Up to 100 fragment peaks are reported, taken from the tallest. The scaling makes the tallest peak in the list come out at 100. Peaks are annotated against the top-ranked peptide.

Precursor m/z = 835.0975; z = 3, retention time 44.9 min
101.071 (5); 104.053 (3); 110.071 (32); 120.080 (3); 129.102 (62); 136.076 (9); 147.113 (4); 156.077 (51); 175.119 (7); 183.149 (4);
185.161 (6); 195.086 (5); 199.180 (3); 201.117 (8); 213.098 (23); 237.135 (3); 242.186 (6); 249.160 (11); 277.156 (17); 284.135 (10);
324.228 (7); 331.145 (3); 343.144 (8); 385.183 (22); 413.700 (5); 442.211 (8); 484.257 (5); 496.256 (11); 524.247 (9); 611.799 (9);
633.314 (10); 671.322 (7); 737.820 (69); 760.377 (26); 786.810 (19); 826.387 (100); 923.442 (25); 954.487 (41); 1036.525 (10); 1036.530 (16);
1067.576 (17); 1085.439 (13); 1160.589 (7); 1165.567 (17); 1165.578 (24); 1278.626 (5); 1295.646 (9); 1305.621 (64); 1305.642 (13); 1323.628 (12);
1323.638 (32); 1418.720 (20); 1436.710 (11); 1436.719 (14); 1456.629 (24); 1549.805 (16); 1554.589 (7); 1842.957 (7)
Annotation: 826.387: y8+, 1305.621: b12-H2O+, 156.077: y1+, 954.487: y9+, 110.071: immonium H, 760.377: b7+, 923.442: b8+, 213.098: y2+, 385.183: y4+, 1418.720: b13-H2O+, 277.156: internal-YL, 1067.576: y10+, 1165.567: b10+, 1549.805: b14+, 1436.719: b13+, 1323.628: b12+, 249.160: internal-YL-CO, 496.256: a5+, 284.135: y3+, 1036.525: b9+, 1295.646: a12+, 524.247: b5+, 611.799: b11++, 136.076: immonium Y, 343.144: internal-PNM, 442.211: internal-PNMV, 1842.957: y17+, 242.186: internal-LK, 484.257: y5+, 413.700: y8++, 104.053: immonium M, 237.135: internal-HV
Match: ALSDHHVYLEGTLLKPNMVTAGH (firm, 99%)
Theoretical neutral mass: 2502.2689 Da; Precursor error: +0.7 ppm; Explained intensity: 63%; Backbone bonds with an ion: 16 of 22; Order not shown by the fragments: A1-H5, P16-M18

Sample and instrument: Origin (species): Acipenser baerii. Protein cleavage by trypsin. Acquisition was done on Orbitrap Exploris 480.